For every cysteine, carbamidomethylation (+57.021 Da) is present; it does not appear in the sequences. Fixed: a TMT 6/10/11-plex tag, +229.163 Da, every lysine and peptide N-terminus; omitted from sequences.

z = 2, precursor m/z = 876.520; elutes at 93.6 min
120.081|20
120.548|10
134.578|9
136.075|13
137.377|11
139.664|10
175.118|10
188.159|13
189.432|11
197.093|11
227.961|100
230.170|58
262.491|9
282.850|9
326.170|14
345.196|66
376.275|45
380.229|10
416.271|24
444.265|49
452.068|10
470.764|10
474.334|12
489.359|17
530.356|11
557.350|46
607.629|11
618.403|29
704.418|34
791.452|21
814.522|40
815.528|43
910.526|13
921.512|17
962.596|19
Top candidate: DVIFSFPVEIK, near certain
Formula: C79[13C]8H136N14[15N]2O21; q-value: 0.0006; Order not fixed by the main ion series: P7-V8
Annotated peaks:
120.081 → F immonium
230.170 → tag ion
326.170 → int(PVE)
345.196 → b1
376.275 → y1
416.271 → a2
444.265 → b2
489.359 → y2
557.350 → b3
618.403 → y3
704.418 → b4
791.452 → b5
814.522 → y5

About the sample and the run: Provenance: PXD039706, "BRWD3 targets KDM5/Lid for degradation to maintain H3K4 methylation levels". The sample material stems from Drosophila melanogaster. Digested with trypsin. MS2 spectra: HCD, acquired on Orbitrap Fusion.